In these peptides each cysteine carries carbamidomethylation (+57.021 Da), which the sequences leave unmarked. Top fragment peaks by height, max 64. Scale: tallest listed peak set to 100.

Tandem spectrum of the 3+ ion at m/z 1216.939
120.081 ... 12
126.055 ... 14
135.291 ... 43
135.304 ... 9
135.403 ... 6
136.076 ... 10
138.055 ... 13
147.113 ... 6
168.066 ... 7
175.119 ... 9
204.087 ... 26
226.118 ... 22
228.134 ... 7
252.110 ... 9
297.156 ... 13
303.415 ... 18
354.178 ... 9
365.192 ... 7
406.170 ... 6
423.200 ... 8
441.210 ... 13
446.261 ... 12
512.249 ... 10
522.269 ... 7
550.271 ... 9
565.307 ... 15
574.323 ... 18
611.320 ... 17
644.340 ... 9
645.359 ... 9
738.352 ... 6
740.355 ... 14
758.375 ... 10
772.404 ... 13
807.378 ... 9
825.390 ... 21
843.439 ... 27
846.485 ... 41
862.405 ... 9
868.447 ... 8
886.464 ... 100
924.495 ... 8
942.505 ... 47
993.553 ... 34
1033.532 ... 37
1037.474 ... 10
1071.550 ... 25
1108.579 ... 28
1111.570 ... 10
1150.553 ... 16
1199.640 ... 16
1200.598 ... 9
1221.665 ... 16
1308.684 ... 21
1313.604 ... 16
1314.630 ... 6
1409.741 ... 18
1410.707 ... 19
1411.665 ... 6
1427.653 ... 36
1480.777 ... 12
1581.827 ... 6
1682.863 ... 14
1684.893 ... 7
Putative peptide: HNIGQTSSPDIYNPQAGSVTTATSLDFPALSW[Trp->Kynurenin]LR, probability 0.85
Mods: oxidation to kynurenine on W32 | Elemental formula: C160H246N44O54 | Intensity explained: 41% | Bond coverage: 21 of 33 | Stretches of unproven order: H1-N2, G4-Q5, T6-S7, P9-D10, P14-A16, G17-V19, P28-L30, S31-L33
Marked peaks:
m/z 175.119: y1
m/z 565.307: y4
m/z 846.485: y7
m/z 993.553: y8
m/z 1108.579: y9
m/z 1221.665: y10
m/z 1308.684: y11
m/z 1409.741: y12
m/z 1480.777: y13
m/z 1581.827: y14
m/z 1682.863: y15
m/z 1111.570: y21++
m/z 252.110: b2
m/z 365.192: b3
m/z 550.271: b5
m/z 738.352: b7
m/z 825.390: b8
m/z 1037.474: b10
m/z 1150.553: b11
m/z 1313.604: b12
m/z 1427.653: b13
m/z 862.405: b16++
m/z 807.378: b8-H2O
m/z 297.156: int(PQA)
m/z 354.178: int(PQAG)
m/z 441.210: int(PQAGS)
m/z 120.081: Imm-F
m/z 136.076: Imm-Y

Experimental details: The protease used was trypsin. Which fragmentation method? HCD.